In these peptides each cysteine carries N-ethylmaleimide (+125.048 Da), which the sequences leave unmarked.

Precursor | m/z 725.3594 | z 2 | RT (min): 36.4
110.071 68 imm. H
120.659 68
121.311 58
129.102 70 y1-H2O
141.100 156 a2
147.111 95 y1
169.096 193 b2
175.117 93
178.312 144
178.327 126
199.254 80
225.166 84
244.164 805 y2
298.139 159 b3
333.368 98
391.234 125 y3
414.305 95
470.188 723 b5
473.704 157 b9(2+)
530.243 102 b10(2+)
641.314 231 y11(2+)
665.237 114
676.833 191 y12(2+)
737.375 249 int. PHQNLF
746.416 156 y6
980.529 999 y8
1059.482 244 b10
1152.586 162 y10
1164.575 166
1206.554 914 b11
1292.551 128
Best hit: PAEGDPHQNLFPK
P(correct): 99%
Modifications: none; Calculated mass: 1448.7048 Da; Mass error: -0.4 ppm; Matched intensity: 82%; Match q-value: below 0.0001; Measured neutral mass: 1448.704 Da; Peptide ends: one end was not made by the enzyme; Stretches of unproven order: G4-D5, P6-H7, Q8-N9

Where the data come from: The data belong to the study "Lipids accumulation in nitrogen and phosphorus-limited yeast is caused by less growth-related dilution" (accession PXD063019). Species in the dataset: Yarrowia lipolytica and Rhodotorula toruloides. Protease for the digest: trypsin. Fragmentation by HCD.